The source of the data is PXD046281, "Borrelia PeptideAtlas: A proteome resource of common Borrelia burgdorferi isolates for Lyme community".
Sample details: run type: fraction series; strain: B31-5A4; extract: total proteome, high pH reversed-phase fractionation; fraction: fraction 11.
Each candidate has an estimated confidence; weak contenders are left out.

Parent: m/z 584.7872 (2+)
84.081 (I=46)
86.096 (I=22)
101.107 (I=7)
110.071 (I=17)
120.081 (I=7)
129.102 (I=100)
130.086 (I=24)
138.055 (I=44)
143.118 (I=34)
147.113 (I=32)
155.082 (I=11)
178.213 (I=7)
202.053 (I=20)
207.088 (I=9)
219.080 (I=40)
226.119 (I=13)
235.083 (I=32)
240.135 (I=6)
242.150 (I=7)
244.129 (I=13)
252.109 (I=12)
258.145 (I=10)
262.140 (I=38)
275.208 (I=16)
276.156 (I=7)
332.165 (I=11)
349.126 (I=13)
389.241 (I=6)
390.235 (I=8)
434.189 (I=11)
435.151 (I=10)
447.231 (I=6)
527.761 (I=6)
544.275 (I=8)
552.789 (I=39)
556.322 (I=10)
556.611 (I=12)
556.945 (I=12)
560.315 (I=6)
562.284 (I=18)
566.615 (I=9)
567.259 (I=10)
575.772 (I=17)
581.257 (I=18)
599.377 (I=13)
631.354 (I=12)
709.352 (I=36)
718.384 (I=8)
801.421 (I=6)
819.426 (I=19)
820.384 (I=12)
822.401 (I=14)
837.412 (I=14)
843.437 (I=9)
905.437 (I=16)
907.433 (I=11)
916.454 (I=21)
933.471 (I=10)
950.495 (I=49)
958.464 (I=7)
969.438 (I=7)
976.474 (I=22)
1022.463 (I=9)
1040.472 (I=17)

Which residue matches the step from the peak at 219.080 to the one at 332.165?
gap=113.085; residue=leucine or isoleucine (L/I); residue mass=113.084

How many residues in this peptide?
Number of residues: 10.

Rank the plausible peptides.
* AM[+15.9949]LQFGDDKK [99%]

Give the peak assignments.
{"imm K-NH3": 84.081, "imm L/I": 86.096, "imm K": 101.107, "imm F": 120.081, "y1-H2O": 129.102, "y1-NH3": 130.086, "y1": 147.113, "b2-CH4SO": 155.082, "b2": 219.080, "y2": 275.208, "b3": 332.165, "y3": 390.235, "FGDD internal": 435.151, "y5-H2O": 544.275, "parent-CH4SO 2+": 552.789, "y5": 562.284, "y6": 709.352, "y7-NH3": 820.384, "y7": 837.412, "y8-NH3": 933.471, "y8": 950.495, "b9-CH4SO": 958.464, "b9": 1022.463}

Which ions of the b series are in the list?
b2, b3 and b9.

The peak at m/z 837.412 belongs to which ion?
You are looking at y7 at m/z 837.412, which corresponds to the last 7 residues (QFGDDKK), charge 1+.

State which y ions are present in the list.
y1, y2, y3, y5, y6, y7 and y8.

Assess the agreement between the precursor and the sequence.
Compared with the calculated m/z (584.7870), the error amounts to +0.4 ppm.